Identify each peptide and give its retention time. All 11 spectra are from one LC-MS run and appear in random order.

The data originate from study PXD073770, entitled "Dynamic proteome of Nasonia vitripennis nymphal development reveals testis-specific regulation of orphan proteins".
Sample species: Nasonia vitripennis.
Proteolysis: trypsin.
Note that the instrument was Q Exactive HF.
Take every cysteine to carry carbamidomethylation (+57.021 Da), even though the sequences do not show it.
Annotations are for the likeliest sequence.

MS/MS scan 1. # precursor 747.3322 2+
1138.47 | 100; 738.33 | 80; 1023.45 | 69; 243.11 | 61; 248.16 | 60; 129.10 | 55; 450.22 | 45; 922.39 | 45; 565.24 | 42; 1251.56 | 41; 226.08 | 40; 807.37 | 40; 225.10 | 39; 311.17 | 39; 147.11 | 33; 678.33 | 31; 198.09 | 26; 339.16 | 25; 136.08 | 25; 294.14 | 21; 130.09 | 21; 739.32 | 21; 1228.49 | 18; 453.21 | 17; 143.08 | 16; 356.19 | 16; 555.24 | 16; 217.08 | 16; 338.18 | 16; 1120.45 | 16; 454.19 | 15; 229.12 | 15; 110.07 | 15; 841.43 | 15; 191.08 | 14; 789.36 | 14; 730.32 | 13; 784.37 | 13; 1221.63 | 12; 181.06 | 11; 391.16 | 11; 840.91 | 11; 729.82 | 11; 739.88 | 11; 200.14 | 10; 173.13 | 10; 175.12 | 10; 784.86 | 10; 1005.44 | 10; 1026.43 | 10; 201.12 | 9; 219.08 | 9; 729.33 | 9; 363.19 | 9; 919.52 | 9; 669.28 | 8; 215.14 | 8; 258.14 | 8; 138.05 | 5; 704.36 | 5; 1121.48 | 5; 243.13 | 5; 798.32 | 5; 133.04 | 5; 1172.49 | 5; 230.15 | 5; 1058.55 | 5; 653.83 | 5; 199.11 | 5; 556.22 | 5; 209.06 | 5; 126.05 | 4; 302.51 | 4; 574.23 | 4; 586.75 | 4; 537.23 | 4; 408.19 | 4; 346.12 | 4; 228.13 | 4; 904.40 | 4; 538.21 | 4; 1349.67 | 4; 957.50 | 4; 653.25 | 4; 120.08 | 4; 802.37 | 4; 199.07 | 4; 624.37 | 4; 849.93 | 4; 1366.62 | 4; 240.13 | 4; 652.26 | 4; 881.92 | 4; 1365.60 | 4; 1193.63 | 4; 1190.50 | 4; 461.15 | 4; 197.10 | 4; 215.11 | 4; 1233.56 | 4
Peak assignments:
129.10 y1-H2O+
130.09 y1-NH3+
147.11 y1+
199.07 internal DT-H2O
200.14 internal NI-CO
201.12 internal ID-CO
215.11 a2+
215.14 internal EL-CO
217.08 internal DT
225.10 b2-H2O+
226.08 b2-NH3+
228.13 internal NI
229.12 internal ID
230.15 y2-H2O+
243.11 b2+
243.13 internal EL
248.16 y2+
338.18 b3-H2O+
339.16 b3-NH3+
346.12 internal TDE
356.19 b3+
363.19 y3+
450.22 y4+
453.21 b4-H2O+
454.19 b4-NH3+
461.15 internal DTDE
555.24 b5-NH3+
565.24 y5+
669.28 b6-H2O+
678.33 y6+
738.33 p-H2O++
789.36 y7-H2O+
798.32 b7-H2O+
807.37 y7+
922.39 y8+
1005.44 y9-H2O+
1023.45 y9+
1026.43 b9-H2O+
1138.47 y10+
1228.49 b11-H2O+
1251.56 y11+
1365.60 y12+
Suggested sequence: QNIDTDELDSDTK, confident, 99%
Elution time: 35.3 minutes

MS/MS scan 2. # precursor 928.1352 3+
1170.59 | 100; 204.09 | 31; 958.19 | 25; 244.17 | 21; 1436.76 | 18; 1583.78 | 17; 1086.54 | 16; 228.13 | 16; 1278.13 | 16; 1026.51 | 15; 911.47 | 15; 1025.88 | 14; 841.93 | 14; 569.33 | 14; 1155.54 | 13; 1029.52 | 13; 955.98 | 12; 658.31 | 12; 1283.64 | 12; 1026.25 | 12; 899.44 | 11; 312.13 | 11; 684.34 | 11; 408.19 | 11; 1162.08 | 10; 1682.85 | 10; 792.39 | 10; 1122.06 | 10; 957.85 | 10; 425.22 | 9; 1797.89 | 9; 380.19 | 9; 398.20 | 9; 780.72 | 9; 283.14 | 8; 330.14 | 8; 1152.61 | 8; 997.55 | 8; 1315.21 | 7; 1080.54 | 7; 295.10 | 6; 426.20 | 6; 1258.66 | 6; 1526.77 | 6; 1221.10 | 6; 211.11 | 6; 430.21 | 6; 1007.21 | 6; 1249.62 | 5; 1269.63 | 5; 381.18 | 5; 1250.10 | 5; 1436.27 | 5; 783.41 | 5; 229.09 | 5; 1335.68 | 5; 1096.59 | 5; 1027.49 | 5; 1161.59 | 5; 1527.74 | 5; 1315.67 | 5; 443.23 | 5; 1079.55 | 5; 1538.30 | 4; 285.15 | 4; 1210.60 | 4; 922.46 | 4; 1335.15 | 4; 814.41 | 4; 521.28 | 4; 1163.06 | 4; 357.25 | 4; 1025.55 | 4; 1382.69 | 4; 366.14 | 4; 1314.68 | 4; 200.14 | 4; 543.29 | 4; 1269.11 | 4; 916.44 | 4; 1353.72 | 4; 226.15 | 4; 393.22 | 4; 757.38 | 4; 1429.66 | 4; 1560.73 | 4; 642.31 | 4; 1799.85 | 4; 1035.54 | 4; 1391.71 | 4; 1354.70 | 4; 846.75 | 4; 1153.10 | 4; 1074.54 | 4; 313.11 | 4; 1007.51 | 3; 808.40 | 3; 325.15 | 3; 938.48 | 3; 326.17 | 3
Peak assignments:
200.14 a2+
211.11 b2-NH3+
228.13 b2+
229.09 internal NGG
283.14 internal PAN
285.15 b3+
325.15 b4-NH3+
330.14 internal NGGT
393.22 y3+
425.22 b5-H2O+
426.20 b5-NH3+
430.21 internal PANF
443.23 b5+
521.28 y4+
543.29 internal PANFL
658.31 internal PANFLD
684.34 y5+
783.41 y6+
792.39 y14++
814.41 b17++
841.93 y15++
899.44 y16++
911.47 y7+
922.46 p-NH3+++
955.98 y17++
1029.52 y18++
1086.54 y19++
1122.06 y20++
1155.54 y9+
1161.59 y21-H2O++
1162.08 y21-NH3++
1170.59 y21++
1221.10 y22++
1249.62 y23++
1269.63 y24-NH3++
1278.13 y24++
1283.64 y10+
1335.15 y25++
1382.69 y11+
1526.77 y13+
1583.78 y14+
1682.85 y15+
1797.89 y16+
Suggested sequence: LNGGTPANFLDVGGSVKEDQVYQAFR, confident, 99%
Elution time: 78.7 minutes

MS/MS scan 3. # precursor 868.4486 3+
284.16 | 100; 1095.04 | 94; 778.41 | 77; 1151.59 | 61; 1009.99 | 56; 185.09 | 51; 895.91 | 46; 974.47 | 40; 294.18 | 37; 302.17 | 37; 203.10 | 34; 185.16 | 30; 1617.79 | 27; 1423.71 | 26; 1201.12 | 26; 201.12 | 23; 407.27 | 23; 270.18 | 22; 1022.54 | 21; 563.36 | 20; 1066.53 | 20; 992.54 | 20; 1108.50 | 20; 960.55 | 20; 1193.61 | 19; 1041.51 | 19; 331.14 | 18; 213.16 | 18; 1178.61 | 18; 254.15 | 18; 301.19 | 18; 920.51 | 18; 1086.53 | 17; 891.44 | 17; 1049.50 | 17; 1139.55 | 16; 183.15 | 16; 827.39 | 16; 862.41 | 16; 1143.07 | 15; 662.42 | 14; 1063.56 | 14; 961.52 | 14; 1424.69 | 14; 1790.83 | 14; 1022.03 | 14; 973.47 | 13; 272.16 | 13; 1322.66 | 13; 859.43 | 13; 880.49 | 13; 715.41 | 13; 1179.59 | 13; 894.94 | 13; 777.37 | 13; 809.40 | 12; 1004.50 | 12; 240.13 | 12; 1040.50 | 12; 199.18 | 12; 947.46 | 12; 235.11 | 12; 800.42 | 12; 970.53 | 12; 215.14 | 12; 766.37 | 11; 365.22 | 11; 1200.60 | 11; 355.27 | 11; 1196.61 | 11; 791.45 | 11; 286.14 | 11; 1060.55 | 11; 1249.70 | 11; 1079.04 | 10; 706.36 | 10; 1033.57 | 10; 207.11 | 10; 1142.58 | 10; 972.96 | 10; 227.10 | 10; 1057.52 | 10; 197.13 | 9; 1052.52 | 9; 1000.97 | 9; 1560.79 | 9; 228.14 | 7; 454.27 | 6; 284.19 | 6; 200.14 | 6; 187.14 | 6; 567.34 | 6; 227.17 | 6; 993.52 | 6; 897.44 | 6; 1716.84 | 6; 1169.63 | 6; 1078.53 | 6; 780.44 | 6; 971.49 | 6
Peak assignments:
185.09 b2-H2O+
185.16 internal VL-CO
201.12 internal TV
203.10 b2+
213.16 internal VL
228.14 internal AVG
270.18 internal VLG
284.16 b3-H2O+
286.14 internal EVG
294.18 y2+
302.17 b3+
331.14 internal CAV
407.27 y3+
454.27 b5-H2O+
563.36 y5+
567.34 b6-H2O+
662.42 y6+
791.45 y7+
809.40 y14++
920.51 y8+
974.47 y17++
1000.97 y18-H2O++
1009.99 y18++
1040.50 b20-H2O++
1049.50 b20++
1057.52 y19-H2O++
1066.53 y19++
1086.53 y20-NH3++
1095.04 y20++
1142.58 y21-H2O++
1143.07 y21-NH3++
1151.59 y21++
1193.61 y10+
1201.12 y22++
1322.66 y11+
1423.71 y12+
1560.79 y13+
1617.79 y14+
1716.84 y15+
Suggested sequence: TTVLGLACAVGHTECLEEVGVIFK, confident, 99%
Elution time: 83.1 minutes

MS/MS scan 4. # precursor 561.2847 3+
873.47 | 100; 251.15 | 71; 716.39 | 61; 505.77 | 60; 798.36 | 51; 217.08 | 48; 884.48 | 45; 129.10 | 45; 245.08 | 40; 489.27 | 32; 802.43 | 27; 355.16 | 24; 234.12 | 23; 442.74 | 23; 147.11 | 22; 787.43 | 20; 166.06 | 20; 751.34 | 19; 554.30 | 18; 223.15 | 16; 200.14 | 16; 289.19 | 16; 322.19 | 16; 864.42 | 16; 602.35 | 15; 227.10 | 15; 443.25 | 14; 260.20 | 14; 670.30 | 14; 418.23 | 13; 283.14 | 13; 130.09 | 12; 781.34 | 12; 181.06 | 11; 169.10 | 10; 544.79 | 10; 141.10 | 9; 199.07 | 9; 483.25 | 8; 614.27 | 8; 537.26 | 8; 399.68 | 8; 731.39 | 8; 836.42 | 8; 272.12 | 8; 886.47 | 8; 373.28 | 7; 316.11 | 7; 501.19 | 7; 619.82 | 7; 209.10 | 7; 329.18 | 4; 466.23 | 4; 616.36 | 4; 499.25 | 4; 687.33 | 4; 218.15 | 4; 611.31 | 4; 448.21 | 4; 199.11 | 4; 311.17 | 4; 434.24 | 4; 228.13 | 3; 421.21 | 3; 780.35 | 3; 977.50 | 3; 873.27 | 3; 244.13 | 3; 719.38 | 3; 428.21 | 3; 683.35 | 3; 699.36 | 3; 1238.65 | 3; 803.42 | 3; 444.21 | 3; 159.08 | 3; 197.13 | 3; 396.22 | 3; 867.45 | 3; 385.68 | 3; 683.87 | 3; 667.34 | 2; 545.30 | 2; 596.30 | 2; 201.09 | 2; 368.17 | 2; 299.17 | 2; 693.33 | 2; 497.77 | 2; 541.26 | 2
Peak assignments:
129.10 y1-H2O+
130.09 y1-NH3+
147.11 y1+
200.14 y2-H2O+
217.08 a2+
218.15 y2+
245.08 b2+
272.12 internal AEA
283.14 internal PAN
289.19 y3+
299.17 internal ANI
311.17 internal EAK-H2O
316.11 b3+
329.18 internal EAK
355.16 internal PEQ
396.22 internal PANI
399.68 b7++
418.23 y4+
428.21 internal NIAE
434.24 y9-NH3++
442.74 y9++
444.21 b4+
448.21 b8++
483.25 internal KPEQ
489.27 y5+
497.77 y10-H2O++
541.26 b5+
602.35 y6+
611.31 y12-NH3++
619.82 y12++
670.30 b6+
683.87 y13++
699.36 y7-NH3+
716.39 y7+
719.38 y14++
780.35 b7-H2O+
781.34 b7-NH3+
787.43 y8+
798.36 b7+
867.45 y9-NH3+
884.48 y9+
1238.65 y12+
Suggested sequence: DEAKPEQPANIAEAAK, confident, 99%
Elution time: 29.8 minutes

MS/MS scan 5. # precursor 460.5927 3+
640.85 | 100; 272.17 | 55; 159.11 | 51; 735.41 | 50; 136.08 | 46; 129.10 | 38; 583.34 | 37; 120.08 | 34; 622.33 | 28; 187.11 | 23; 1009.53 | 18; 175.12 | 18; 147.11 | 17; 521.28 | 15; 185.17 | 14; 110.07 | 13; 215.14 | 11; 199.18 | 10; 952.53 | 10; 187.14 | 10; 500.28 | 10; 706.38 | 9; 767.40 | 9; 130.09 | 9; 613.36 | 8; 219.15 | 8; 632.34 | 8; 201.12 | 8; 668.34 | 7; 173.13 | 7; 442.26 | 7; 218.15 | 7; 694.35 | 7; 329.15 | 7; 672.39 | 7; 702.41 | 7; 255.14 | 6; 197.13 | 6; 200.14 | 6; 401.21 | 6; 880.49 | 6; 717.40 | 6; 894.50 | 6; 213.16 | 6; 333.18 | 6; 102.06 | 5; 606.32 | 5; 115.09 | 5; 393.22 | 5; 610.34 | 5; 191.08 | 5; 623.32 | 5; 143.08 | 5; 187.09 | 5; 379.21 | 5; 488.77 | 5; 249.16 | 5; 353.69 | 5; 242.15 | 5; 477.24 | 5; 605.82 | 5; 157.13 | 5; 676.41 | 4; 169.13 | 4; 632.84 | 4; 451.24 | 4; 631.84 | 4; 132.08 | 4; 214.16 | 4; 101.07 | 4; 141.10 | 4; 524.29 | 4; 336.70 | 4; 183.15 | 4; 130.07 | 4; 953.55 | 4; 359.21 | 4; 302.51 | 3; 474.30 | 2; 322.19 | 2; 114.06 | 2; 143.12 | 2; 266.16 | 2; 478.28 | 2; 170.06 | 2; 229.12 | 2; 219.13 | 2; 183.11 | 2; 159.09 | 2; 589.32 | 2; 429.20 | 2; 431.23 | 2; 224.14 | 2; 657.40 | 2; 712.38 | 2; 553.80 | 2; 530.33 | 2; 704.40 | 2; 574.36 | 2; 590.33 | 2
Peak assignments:
101.07 imm Q
102.06 imm E
110.07 imm H
129.10 y1-H2O+
130.09 y1-NH3+
147.11 y1+
173.13 a2+
183.11 b2-H2O+
200.14 y2-H2O+
201.12 b2+
218.15 y2+
590.33 y11++
631.84 y12-H2O++
632.34 y12-NH3++
640.85 y12++
1009.53 y9+
Suggested sequence: VTAVIEAHNVQAK, fairly confident, 95%
Another precursor seems to contribute: SVLTQAFR, 2+, precursor 461.26. Ions: y1+ 175.12, b2+ 187.11, y2+ 322.19, y3+ 393.22, y4+ 521.28, y5+ 622.33, y6+ 735.41
Elution time: 49.3 minutes

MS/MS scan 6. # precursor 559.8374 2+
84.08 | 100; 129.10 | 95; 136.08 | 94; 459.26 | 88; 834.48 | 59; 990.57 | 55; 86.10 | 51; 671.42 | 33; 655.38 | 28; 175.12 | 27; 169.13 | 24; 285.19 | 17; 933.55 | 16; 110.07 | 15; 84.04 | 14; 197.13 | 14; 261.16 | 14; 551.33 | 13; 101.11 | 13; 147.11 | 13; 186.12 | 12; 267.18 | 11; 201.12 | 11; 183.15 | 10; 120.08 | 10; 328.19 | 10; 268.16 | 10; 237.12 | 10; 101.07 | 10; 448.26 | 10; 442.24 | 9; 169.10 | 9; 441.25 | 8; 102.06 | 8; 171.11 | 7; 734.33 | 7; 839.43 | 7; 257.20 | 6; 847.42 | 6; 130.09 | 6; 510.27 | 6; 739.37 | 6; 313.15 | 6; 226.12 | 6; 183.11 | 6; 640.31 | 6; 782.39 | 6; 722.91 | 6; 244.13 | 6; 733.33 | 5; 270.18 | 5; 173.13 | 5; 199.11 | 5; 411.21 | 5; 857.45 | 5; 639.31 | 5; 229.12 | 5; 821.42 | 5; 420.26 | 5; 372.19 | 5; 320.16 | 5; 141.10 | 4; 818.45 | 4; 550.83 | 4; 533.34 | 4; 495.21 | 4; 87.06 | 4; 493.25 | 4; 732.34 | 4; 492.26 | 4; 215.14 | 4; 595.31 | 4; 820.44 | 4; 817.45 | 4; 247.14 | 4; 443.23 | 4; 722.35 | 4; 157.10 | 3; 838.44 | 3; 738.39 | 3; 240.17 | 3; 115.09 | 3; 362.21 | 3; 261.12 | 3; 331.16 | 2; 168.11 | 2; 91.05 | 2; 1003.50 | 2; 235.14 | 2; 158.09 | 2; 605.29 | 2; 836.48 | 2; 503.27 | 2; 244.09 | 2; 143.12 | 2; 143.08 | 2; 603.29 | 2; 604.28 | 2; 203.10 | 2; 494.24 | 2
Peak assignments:
84.08 imm K-NH3
86.10 imm L/I
87.06 imm N
101.11 a1+
136.08 imm Y
158.09 y1-NH3+
168.11 b2-H2O+
169.10 b2-NH3+
175.12 y1+
186.12 b2+
257.20 a3+
267.18 b3-H2O+
268.16 b3-NH3+
285.19 b3+
320.16 internal GVY
328.19 y3-NH3+
420.26 a4+
442.24 y4-NH3+
448.26 b4+
550.83 p-H2O++
551.33 p-NH3++
671.42 y6+
817.45 y7-NH3+
834.48 y7+
933.55 y8+
990.57 y9+
Suggested sequence: KGVYIVNVAR, confident, 99%
Elution time: 34.5 minutes

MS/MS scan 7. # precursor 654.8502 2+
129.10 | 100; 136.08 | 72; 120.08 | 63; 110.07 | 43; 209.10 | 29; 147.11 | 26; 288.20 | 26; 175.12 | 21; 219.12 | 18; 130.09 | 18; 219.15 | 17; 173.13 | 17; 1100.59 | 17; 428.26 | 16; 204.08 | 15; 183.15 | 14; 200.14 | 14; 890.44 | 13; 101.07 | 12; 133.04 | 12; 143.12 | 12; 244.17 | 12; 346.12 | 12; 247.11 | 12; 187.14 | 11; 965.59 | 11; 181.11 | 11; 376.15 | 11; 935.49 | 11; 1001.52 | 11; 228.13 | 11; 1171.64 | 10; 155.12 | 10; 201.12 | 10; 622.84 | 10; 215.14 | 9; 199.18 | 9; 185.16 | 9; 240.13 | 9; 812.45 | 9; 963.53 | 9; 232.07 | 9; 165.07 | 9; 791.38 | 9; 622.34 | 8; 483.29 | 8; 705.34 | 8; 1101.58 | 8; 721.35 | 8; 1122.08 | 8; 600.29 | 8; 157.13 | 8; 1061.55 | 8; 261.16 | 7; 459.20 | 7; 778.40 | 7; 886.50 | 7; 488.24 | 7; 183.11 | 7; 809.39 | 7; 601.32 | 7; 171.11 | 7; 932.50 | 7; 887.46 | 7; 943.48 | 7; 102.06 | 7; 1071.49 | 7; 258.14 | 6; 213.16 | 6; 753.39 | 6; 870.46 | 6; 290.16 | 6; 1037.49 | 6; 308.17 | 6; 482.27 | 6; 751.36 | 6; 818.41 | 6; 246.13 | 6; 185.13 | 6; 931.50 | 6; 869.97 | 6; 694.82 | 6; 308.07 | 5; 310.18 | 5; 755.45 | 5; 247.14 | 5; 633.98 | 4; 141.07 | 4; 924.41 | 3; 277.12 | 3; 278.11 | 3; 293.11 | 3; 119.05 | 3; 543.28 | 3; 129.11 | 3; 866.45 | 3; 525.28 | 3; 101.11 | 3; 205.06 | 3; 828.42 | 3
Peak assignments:
101.07 imm Q
102.06 imm E
110.07 imm H
129.11 imm R
175.12 y1+
181.11 a2+
209.10 b2+
288.20 y2+
290.16 b3-H2O+
308.17 b3+
886.50 y7+
1001.52 y8+
1100.59 y9+
1171.64 y10+
Suggested sequence: HAVDLLEQDIR, confident, 99%
Elution time: 49.2 minutes

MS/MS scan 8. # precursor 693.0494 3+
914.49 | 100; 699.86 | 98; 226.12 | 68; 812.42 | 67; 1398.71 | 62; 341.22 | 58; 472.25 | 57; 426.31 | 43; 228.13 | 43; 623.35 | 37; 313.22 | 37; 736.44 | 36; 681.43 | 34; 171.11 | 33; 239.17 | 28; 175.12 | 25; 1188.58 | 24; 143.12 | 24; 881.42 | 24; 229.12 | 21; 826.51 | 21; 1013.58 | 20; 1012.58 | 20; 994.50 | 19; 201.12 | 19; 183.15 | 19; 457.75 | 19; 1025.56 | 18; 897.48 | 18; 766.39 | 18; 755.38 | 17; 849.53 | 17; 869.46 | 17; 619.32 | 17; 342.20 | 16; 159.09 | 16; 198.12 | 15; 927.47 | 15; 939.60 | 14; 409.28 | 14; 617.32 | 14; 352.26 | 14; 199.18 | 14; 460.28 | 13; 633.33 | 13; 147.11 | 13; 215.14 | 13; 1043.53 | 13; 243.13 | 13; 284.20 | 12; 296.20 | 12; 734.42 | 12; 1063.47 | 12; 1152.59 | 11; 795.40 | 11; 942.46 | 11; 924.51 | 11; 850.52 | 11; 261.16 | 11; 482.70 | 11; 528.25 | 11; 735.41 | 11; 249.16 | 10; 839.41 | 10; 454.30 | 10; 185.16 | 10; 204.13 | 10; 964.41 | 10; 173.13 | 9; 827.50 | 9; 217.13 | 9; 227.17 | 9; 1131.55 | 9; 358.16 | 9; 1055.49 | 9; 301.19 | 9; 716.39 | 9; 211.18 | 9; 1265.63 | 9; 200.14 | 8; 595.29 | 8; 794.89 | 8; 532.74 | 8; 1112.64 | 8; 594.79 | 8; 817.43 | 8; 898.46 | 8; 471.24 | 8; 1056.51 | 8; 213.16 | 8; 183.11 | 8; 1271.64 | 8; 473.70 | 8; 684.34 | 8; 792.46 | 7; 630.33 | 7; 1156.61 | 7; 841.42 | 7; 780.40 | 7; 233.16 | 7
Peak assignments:
143.12 a2+
147.11 y1+
171.11 b2+
204.13 y2+
228.13 internal GLG
261.16 y3+
284.20 b3+
313.22 a4+
341.22 b4+
426.31 a5+
454.30 b5+
472.25 y5+
594.79 y11++
595.29 y11++ iso1
619.32 y6+
699.86 y13++
755.38 y14-NH3++
766.39 y7+
812.42 y15++
881.42 y8+
897.48 y17++
994.50 y9+
1131.55 y10+
1188.58 y11+
1398.71 y13+
Suggested sequence: LGLGLPQPIGHIDFFPNGGK, confident, 99%
Another precursor seems to contribute: M(ox)TEDKGNTAVYLLYALTR, 3+, precursor 692.35. Ions: y1+ 175.12, y4+ 460.28, y5+ 623.35, y6+ 736.44, b9+ 964.41, y8+ 1012.58, b10+ 1063.47
Elution time: 82.2 minutes

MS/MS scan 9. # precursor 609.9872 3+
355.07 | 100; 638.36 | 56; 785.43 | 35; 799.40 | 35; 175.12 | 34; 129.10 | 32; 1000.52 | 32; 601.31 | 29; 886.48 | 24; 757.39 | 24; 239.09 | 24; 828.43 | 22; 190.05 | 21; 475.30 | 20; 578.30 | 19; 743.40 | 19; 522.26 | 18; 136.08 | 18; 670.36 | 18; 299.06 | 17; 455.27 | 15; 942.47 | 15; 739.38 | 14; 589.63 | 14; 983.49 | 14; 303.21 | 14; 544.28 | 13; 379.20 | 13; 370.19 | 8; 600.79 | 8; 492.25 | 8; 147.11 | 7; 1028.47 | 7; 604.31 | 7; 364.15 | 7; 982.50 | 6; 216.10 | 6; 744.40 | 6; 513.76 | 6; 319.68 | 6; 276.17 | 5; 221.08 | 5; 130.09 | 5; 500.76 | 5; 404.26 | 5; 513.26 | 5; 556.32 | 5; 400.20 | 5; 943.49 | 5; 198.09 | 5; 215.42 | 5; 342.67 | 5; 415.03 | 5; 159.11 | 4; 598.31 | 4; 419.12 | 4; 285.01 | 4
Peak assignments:
136.08 imm Y
175.12 y1+
198.09 internal TN-H2O
216.10 internal TN
303.21 y2+
319.68 y5++
370.19 b7-H2O++
379.20 b7++
404.26 y3+
455.27 b4+
475.30 y4+
492.25 y8-NH3++
500.76 y8++
513.26 b10-H2O++
513.76 b10-H2O++ iso1
522.26 b10++
556.32 b5+
604.31 p-NH3+++
638.36 y5+
670.36 b6+
739.38 b7-H2O+
757.39 b7+
785.43 y6+
828.43 b8+
886.48 y7+
942.47 b9+
983.49 y8-NH3+
1000.52 y8+
Suggested sequence: RQAVTNSANTFYATKR, confident, 99%
Elution time: 22.0 minutes

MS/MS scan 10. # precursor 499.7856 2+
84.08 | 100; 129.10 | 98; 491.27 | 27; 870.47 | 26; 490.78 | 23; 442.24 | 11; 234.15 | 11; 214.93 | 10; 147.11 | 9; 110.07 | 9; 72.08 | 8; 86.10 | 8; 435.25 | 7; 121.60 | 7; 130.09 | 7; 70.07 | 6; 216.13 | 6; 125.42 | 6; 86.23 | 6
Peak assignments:
84.08 imm K-NH3
86.10 imm L/I
110.07 imm H
129.10 y1-H2O+
130.09 y1-NH3+
147.11 y1+
216.13 b2+
234.15 y2+
442.24 y4+
490.78 p-H2O++
491.27 p-NH3++
870.47 y8+
Suggested sequence: KSDLIAHSK, confident, 99%
Elution time: 8.2 minutes

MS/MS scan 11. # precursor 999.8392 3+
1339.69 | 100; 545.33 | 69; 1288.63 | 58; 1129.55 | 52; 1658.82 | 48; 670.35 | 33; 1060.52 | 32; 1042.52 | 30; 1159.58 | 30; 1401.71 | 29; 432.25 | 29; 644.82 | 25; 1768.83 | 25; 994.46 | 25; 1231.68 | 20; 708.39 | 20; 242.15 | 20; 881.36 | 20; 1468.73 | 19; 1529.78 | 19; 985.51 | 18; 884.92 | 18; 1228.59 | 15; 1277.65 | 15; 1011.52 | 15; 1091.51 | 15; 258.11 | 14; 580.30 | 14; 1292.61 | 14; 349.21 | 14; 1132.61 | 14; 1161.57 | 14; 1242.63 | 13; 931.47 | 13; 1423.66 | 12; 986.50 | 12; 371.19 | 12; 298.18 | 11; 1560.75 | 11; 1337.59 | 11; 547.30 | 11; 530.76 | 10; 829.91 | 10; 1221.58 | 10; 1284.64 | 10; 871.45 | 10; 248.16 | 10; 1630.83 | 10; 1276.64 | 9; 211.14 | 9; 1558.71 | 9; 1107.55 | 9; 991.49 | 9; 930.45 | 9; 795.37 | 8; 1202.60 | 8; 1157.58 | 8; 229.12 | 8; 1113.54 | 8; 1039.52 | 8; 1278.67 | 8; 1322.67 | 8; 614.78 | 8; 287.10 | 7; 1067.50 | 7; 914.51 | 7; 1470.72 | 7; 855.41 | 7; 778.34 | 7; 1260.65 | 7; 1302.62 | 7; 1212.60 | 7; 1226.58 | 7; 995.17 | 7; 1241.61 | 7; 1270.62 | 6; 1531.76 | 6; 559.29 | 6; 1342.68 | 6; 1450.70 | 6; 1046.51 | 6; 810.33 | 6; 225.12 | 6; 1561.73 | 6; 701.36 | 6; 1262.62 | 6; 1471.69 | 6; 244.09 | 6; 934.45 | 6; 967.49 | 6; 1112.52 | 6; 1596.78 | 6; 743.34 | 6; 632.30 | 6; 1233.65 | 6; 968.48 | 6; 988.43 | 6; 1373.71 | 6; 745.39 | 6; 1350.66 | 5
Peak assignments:
211.14 internal PI
229.12 internal EV
242.15 internal LQ
248.16 y2+
258.11 internal QE
298.18 internal PIS
349.21 y3+
371.19 internal ELQ
530.76 b8++
545.33 y5+
547.30 b4+
580.30 b9++
632.30 internal PISGNY
644.82 b10++
670.35 y12++
701.36 b11++
708.39 y6+
829.91 b13++
871.45 y7+
931.47 b7+
967.49 y8-H2O+
1042.52 y9+
1060.52 b8+
1112.52 y10-NH3+
1129.55 y10+
1159.58 b9+
1242.63 y11+
1270.62 b10-H2O+
1288.63 b10+
1322.67 y12-NH3+
1339.69 y12+
1373.71 a11+
1401.71 b11+
1450.70 y13-H2O+
1468.73 y13+
1529.78 b12+
1596.78 y14+
1630.83 a13+
1658.82 b13+
Suggested sequence: LNYRPTWEVELQEPISGNYYPVTTK, confident, 99%
Elution time: 78.7 minutes